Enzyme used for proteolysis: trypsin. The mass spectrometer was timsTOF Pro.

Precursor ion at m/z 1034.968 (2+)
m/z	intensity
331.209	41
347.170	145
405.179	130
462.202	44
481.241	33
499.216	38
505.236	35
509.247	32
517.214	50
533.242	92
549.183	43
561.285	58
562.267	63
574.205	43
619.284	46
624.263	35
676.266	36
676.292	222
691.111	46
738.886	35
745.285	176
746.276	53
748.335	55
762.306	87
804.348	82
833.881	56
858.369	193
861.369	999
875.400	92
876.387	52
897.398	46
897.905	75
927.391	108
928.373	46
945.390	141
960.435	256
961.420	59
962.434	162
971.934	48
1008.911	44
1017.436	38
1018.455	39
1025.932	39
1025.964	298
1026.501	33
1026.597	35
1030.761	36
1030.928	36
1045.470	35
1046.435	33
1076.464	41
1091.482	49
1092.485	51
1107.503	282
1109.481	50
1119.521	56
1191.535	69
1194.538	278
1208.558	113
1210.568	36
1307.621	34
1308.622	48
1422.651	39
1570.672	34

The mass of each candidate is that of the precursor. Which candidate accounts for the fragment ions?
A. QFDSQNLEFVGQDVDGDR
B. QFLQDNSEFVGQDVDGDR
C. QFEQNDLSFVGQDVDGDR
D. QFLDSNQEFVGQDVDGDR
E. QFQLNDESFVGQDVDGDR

Answer: C (QFEQNDLSFVGQDVDGDR). The b and y ions that match come to 11 for A, 11 for B, 18 for C, 11 for D and 13 for E.

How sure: firm
Marked peaks: {"347.170": "y(3)", "405.179": "b(3)", "462.202": "y(4)", "533.242": "b(4)", "676.292": "y(6)", "745.285": "b(6)-NH3", "762.306": "b(6)", "804.348": "y(7)", "858.369": "b(7)-NH3", "861.369": "y(8)", "875.400": "b(7)", "897.398": "y(16)++", "897.905": "y(16)++ isotope", "945.390": "b(8)-NH3", "960.435": "y(9)", "962.434": "b(8)", "1025.964": "p-H2O++", "1091.482": "b(9)-H2O", "1092.485": "b(9)-NH3", "1107.503": "y(10)", "1109.481": "b(9)", "1191.535": "b(10)-NH3", "1194.538": "y(11)", "1208.558": "b(10)", "1307.621": "y(12)", "1308.622": "y(12) isotope", "1422.651": "y(13)"}